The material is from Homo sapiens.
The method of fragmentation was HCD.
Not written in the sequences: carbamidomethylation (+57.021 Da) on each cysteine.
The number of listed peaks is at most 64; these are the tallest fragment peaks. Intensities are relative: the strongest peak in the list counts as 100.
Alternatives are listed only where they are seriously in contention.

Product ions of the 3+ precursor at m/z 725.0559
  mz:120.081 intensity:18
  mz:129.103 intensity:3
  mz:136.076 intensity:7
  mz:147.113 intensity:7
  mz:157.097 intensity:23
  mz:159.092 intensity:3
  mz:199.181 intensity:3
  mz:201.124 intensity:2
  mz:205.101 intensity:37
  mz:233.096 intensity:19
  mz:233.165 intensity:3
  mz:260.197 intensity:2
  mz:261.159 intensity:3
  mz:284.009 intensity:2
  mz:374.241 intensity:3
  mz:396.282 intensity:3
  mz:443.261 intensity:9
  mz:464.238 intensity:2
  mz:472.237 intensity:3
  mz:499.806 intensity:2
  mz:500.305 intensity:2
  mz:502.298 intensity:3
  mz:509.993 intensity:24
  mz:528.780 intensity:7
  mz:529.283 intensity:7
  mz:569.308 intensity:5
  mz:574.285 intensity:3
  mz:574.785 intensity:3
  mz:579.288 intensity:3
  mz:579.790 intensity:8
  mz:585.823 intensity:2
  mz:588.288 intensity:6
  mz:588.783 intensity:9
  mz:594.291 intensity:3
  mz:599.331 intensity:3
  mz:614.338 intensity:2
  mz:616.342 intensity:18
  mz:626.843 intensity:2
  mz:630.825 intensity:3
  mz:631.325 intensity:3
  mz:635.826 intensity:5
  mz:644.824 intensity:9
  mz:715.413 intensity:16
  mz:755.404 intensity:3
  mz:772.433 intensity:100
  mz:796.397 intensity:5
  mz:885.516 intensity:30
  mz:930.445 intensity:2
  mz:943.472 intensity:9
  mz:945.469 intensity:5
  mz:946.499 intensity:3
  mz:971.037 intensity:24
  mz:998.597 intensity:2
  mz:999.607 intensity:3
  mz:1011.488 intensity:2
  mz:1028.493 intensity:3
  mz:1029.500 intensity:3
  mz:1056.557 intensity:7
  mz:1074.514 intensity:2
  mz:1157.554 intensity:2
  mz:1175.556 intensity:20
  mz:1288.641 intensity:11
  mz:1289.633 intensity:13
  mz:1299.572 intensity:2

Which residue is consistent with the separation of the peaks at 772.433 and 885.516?
Gap: 113.083 | Match: leucine or isoleucine (L/I) | Residue mass: 113.084

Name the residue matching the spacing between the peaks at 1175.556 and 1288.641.
Subtraction gives 113.085, which matches the residue mass of leucine or isoleucine (L/I) (113.084).

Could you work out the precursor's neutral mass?
M = (m/z − 1.00728) × 3 = 2172.146 Da.

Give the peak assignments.
147.113	y1
260.197	y2
374.241	y3
502.298	y4
616.342	y5
715.413	y6
772.433	y7
885.516	y8
443.261	y8²⁺
998.597	y9
499.806	y9²⁺
971.037	y17²⁺
233.096	b2
1028.493	b9
1175.556	b10
588.288	b10²⁺
1288.641	b11
644.824	b11²⁺
129.103	y1-H2O
755.404	y7-NH3
1157.554	b10-H2O
635.826	b11-H2O²⁺
205.101	a2
157.097	internal-GV
233.165	internal-LF-CO
261.159	internal-LF
120.081	immonium F
500.305	y9²⁺ 13C
1029.500	b9 13C
1289.633	b11 13C

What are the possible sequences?
TMPAFHETLFILGVNQNLK (secure, 99%)

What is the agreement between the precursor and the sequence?
m/z (calc) = 725.0540; error = +2.6 ppm.